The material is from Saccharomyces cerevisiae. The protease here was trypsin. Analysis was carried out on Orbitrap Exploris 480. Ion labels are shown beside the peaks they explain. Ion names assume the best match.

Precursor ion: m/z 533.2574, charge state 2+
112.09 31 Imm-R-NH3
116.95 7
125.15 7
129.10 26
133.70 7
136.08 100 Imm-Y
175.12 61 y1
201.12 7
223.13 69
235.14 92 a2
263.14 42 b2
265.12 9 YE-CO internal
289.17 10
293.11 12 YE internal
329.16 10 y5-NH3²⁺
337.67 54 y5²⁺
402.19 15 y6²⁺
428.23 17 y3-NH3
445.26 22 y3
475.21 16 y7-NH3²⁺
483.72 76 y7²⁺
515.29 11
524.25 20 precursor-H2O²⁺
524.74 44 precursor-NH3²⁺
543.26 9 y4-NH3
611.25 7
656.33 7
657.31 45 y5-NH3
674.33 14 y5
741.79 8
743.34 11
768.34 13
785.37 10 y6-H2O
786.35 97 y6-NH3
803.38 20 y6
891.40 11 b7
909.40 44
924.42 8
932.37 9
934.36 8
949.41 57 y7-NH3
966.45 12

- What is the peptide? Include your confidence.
  * VYENDNRR (0.99)

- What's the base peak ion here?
  m/z 136.08 is labelled Imm-Y, which refers to the immonium ion of tyrosine.

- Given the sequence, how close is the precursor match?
  m/z (calc) = 533.2572; error = +0.3 ppm.

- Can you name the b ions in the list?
  b2 and b7.